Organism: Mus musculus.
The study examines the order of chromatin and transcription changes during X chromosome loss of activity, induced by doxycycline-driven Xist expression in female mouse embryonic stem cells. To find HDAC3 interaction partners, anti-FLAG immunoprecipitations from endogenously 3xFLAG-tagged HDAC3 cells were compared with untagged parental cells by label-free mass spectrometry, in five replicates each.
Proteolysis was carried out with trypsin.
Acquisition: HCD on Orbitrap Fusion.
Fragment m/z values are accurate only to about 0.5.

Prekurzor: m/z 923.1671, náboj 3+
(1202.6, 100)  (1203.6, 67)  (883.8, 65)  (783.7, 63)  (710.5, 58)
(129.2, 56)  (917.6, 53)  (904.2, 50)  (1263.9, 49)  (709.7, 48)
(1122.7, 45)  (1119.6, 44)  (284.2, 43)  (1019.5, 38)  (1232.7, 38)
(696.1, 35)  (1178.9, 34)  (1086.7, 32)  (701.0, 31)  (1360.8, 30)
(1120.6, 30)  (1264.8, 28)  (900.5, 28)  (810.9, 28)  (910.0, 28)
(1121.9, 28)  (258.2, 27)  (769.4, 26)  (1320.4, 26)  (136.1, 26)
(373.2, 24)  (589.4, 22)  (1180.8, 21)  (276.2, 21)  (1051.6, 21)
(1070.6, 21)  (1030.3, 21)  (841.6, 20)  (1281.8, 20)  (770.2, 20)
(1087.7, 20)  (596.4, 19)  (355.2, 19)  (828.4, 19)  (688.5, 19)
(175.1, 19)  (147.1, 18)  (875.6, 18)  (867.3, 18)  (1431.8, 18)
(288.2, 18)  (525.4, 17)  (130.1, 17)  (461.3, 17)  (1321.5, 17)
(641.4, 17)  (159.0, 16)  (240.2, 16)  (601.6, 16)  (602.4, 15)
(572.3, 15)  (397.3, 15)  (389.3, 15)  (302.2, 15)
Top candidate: KLGLLALINEESHFPQATDSTLLEK [0.99]
Elemental formula: C124H203N31O40 | Mass error: -0.3 ppm | Bonds covered: 12 of 24 | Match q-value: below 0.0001 | From protein: Unconventional myosin-X (Myo10, F8VQB6) | Location: 499-523 | Species: Mus musculus | Measured neutral mass: 2766.479 Da | Residues the ladder does not order: G3-L4, I8-S12, H13-F14, P15-S20, T21-L22
Annotation: y(1)-H2O at 129.2; y(1) at 147.1; y(2)-H2O at 258.2; y(2) at 276.2; y(5)(2+) at 302.2; b(7)(2+) at 355.2; y(3) at 389.3; b(5) at 525.4; b(6) at 596.4; b(12)(2+) at 641.4; b(13)-H2O(2+) at 701.0; b(13)(2+) or b(7) at 709.7; b(14)(2+) at 783.7; y(18)(2+) at 1030.3; y(19)(2+) at 1086.7; y(20)(2+) at 1121.9; y(21)(2+) at 1178.9; y(11) at 1202.6; y(11) iso1 at 1203.6; y(23)(2+) at 1263.9; b(12) at 1281.8; y(24)(2+) at 1320.4